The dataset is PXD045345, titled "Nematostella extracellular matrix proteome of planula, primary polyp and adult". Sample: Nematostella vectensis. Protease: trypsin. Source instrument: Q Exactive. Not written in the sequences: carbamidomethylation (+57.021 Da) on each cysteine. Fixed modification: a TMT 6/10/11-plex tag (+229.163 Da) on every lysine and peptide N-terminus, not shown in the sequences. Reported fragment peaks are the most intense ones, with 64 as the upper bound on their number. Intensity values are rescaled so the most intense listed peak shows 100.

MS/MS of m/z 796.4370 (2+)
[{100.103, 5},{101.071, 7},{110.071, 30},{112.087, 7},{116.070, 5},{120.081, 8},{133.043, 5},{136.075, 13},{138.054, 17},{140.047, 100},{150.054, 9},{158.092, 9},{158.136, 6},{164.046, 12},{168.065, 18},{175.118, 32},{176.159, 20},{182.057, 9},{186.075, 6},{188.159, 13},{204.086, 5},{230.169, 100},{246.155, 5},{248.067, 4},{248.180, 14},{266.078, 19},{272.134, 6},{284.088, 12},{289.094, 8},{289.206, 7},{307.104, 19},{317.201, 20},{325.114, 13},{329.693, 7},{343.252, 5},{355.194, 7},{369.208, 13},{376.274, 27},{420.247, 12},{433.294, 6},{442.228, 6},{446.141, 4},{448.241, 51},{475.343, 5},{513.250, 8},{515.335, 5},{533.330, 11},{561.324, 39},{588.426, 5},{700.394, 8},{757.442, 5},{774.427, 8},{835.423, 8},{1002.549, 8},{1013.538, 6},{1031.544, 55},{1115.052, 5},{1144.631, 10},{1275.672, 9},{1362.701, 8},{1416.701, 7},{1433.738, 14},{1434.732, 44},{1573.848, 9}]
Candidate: SMLPVSSAITSNR
Certainty: almost certain
Modifications: only the fixed ones | Theoretical neutral mass: 1590.8602 Da | Mass error: -0.5 ppm | Share of listed intensity explained: 41% | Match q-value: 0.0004 | Source protein: RNA polymerase I-specific transcription initiation factor RRN3 (NEMVEDRAFT_v1g238932, A7RKI6) | Protein positions: 522-534 | Species: Nematostella vectensis | Precursor neutral mass: 1590.859 Da
Assigned peaks:
immonium R-NH3	112.087
y1-NH3	158.092
y1	175.118
intact tag	230.169
y2-NH3	272.134
a1	289.206
b1	317.201
a2	420.247
int PVSSA	442.228
b2	448.241
a3	533.330
b3	561.324
b5	757.442
y8	835.423
b8	1002.549
y10-H2O	1013.538
y10	1031.544
y11	1144.631
y12	1275.672